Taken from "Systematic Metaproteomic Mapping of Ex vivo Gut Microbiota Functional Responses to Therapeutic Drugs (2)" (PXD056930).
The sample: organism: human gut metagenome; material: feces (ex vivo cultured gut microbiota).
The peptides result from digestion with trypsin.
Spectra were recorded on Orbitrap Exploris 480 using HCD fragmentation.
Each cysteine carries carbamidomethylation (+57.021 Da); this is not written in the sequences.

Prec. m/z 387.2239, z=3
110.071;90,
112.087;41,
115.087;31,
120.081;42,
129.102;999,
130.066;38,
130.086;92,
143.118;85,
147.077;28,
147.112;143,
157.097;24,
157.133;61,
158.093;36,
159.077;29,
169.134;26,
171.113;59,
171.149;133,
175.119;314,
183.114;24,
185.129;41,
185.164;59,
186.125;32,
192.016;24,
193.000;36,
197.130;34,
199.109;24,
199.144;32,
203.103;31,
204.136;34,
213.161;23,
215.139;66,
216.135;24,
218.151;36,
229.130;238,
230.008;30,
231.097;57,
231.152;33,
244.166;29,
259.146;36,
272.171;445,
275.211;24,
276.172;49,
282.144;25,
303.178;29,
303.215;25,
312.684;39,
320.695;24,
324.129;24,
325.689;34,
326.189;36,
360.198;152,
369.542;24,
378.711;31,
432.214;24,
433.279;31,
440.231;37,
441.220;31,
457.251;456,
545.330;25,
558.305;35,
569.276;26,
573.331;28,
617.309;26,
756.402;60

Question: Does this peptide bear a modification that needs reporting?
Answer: None to report.

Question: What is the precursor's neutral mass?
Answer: 1158.650 Da, i.e. (m/z − 1.00728) × 3.

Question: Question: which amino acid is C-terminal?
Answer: R = arginine.

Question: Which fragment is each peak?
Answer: y1 (175.119), y2 (303.178), y3 (360.198), y4 (457.251), y4++ (229.130), y5 (558.305), y7 (756.402), y7++ (378.711), b2 (276.172), y1-NH3 (158.093), y4-NH3 (440.231), b2-NH3 (259.146), immonium R-NH3 (112.087), immonium F (120.081)

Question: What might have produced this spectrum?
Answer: KFKPTTPGQR
ID confidence: 99%

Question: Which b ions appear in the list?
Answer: b2.

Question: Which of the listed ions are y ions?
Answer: y1, y2, y3, y4, y5 and y7.

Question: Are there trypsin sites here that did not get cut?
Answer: Count: 1. Location: after K1.

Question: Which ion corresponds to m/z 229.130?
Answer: m/z: 229.130 | Ion: y4++ | Description: the last 4 residues (PGQR), charge 2+